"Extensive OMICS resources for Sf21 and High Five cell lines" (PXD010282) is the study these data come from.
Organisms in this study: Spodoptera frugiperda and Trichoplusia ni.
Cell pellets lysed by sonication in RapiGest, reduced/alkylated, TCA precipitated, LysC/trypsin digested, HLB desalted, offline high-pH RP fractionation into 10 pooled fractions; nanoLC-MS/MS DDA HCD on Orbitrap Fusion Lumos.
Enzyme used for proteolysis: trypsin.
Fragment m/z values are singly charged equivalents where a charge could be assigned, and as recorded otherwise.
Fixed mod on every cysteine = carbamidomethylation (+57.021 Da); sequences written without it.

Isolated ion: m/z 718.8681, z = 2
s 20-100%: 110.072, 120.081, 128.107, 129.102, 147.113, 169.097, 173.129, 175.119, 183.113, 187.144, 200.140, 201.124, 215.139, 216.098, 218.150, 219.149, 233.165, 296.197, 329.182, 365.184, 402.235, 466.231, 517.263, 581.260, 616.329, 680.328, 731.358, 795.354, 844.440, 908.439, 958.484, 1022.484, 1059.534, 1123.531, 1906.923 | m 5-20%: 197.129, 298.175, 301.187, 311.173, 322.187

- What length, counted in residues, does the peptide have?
  Peptide length = 13 residues.

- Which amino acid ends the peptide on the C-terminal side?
  Lysine, symbol K.

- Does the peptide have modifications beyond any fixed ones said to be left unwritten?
  Yes, modified as follows: oxidation on M11.

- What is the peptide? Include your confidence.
  VTLTNIDVDTM(+15.99)AK, probability 0.99

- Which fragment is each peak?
  795.354: y7
731.358: y7-CH4SO
201.124: b2
183.113: b2-H2O
173.129: a2
296.197: b3-H2O
187.144: int(TL-CO)
466.231: y4
215.139: int(TL)
581.260: y5
1059.534: y10-CH4SO
680.328: y6
958.484: y9-CH4SO
216.098: int(TN)
402.235: y4-CH4SO
616.329: y6-CH4SO
1022.484: y9
908.439: y8
1123.531: y10
844.440: y8-CH4SO
200.140: y2-H2O
517.263: y5-CH4SO
147.113: y1
329.182: int(LTN)
129.102: y1-H2O
365.184: y3
218.150: y2
311.173: int(LTN-H2O)
197.129: int(TL-H2O)
301.187: y3-CH4SO

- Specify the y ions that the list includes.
  y1, y2, y3, y4, y5, y6, y7, y8, y9 and y10.

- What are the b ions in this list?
  b2.

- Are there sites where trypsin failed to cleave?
  Count: 0.